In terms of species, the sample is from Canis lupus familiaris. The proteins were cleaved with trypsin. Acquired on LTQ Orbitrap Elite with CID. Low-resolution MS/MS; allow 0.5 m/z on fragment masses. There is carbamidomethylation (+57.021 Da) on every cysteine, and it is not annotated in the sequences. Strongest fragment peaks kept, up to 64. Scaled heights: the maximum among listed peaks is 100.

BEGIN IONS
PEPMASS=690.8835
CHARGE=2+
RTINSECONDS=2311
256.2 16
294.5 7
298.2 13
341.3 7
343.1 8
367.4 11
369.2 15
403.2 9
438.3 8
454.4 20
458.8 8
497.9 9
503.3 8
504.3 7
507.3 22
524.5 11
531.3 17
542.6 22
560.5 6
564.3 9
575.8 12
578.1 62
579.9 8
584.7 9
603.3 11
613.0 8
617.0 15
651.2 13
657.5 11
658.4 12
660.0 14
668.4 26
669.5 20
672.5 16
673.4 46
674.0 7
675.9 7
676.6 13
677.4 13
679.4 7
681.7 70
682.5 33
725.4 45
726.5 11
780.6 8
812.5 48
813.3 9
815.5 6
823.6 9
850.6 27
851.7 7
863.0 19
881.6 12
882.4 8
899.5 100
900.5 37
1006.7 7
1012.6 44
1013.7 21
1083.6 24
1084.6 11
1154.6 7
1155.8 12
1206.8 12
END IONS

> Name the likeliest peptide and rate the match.
LLAALSSGHGALDR
Conf.: 99%

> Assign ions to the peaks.
| m/z | ion |
|---|---|
| 899.5 | y9 |
| 681.7 | prec-H2O 2+ |
| 578.1 | y12 2+ |
| 812.5 | y8 |
| 725.4 | y7 |
| 1012.6 | y10 |
| 900.5 | y9 isotope |
| 850.6 | b9 |
| 668.4 | y6 |
| 1083.6 | y11 |
| 542.6 | y11 2+ |
| 1013.7 | y10 isotope |
| 454.4 | a5 or b10 2+ |
| 531.3 | y5 |
| 369.2 | b4 |
| 298.2 | b3 |
| 1206.8 | b13 |
| 1084.6 | y11 isotope |
| 726.5 | y7 isotope |
| 403.2 | y3 |
| 1154.6 | y12 |
| 341.3 | a4 |
| 851.7 | b9 isotope |

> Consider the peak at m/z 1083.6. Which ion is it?
Identity of m/z 1083.6: y11 - the last 11 residues (ALSSGHGALDR), charge 1+.

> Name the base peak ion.
It is y9 at m/z 899.5: the last 9 residues (SSGHGALDR), charge 1+.